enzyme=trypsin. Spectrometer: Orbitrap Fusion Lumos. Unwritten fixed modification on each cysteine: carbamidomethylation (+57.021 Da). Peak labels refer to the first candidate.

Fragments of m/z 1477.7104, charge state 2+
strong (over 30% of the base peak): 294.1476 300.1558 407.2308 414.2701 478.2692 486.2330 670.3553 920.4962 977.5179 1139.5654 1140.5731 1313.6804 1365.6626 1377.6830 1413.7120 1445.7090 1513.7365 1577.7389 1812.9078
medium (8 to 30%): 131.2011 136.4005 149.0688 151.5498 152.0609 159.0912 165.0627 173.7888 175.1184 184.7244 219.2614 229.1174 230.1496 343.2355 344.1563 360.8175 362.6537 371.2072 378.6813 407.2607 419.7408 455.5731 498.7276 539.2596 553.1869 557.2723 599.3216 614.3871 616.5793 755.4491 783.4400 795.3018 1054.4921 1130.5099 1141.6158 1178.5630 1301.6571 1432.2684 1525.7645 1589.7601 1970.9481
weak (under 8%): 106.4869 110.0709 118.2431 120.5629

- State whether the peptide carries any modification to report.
  Yes. To be listed: oxidation on M11 and oxidation on M26.

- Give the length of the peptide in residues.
  Length: 27 residues.

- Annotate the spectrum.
  y2 +M[Oxidation]K = 294.1476, y3 +I = 407.2308, y4 +A = 478.2692, y12 = 1377.6830, y14 +PD = 1589.7601, y22^2 = 1178.5630, b2 +DL = 229.1174, b3 +A = 300.1558, b4 +W = 486.2330, b5 +I = 599.3216, b6 +A = 670.3553, b7 +L = 783.4400, b8 +H = 920.4962, b9 +G = 977.5179, b13 = 1365.6626, b15 +PD = 1577.7389, y2-64 = 230.1496, y3-64 = 343.2355, y4-64 = 414.2701, y6-64 = 614.3871, y12-64 = 1313.6804, y14-64 = 1525.7645, b13-64 = 1301.6571, b15-64 = 1513.7365, b19-64 = 1970.9481, b21-17^2 = 1130.5099, a7 = 755.4491, precursor-64^2 = 1445.7090, int(QTN) = 344.1563, int(LAW) = 371.2072, immonium H = 110.0709, immonium W = 159.0912

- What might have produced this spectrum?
  DLAWIALHGPM[Oxidation]GSPDPMQTNQSIAIM[Oxidation]K
Confidence: confident

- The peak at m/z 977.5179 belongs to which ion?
  m/z 977.5179 is assigned as b9, that is, the first 9 residues (DLAWIALHG), charge 1+.

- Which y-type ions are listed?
  y2, y3, y4, y12, y14 and y22.

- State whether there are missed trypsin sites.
  Missed cleavages: none.